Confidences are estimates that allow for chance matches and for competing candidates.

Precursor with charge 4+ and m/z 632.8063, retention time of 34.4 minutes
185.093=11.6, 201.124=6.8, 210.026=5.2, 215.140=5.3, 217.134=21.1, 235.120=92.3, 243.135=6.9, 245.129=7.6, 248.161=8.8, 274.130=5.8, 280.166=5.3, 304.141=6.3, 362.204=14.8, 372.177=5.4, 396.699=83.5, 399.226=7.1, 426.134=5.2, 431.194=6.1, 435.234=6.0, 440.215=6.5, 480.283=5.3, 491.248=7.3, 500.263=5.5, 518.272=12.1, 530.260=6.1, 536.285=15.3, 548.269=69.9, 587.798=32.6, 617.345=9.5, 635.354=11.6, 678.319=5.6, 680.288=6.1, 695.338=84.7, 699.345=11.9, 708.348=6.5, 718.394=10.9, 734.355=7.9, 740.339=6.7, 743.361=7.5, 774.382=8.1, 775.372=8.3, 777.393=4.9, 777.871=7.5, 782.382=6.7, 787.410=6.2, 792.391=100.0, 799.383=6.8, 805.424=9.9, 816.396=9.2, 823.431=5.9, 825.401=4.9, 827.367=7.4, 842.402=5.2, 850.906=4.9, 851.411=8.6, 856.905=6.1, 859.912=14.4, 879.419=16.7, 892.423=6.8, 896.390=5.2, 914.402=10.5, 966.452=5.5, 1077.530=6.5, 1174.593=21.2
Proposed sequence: HPSLTVTSPHKDDFSSPFGENTK (99%)
Modified residues: none; Calculated monoisotopic mass: 2527.1979 Da; Mass error: -0.7 ppm; Matched intensity: 76%; Bonds covered: 14 of 22; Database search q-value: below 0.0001; Source protein: ditrans,polycis-polyprenyl diphosphate synthase [(2E,6E)-farnesyldiphosphate specific] (FUG_LOCUS580529, A0A2H3G6X7); Position in protein: 194-216; Species: Gibberella zeae; Neutral mass: 2527.196 Da
Ion assignments:
  185.093 internal-PS
  201.124 internal-SL
  215.140 internal-LT
  217.134 internal-PF-CO
  235.120 b2
  245.129 internal-PF
  248.161 y2
  304.141 b3-H2O
  362.204 y3
  396.699 y7^2+
  399.226 internal-PSLT
  431.194 internal-PFGE
  435.234 b4
  440.215 y8^2+
  491.248 y4
  518.272 b5-H2O
  530.260 y5-H2O
  536.285 b5
  548.269 y5
  617.345 b6-H2O
  635.354 b6
  695.338 y6
  699.345 b13-H2O^2+
  708.348 b13^2+
  718.394 b7-H2O
  740.339 internal-PHKDDF
  774.382 y7-H2O
  792.391 y7
  805.424 b8-H2O
  816.396 b15-H2O^2+
  823.431 b8
  825.401 b15^2+
  859.912 b16-H2O^2+
  879.419 y8
  966.452 y9

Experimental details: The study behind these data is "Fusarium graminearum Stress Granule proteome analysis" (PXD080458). Sampled organism(s): Fusarium graminearum. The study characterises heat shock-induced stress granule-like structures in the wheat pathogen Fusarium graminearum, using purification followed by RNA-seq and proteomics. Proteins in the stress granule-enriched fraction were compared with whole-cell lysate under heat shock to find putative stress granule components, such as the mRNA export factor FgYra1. Recorded for this sample: extract: stress granule-enriched fraction. The digest was prepared with trypsin. Note that the instrument was Q Exactive.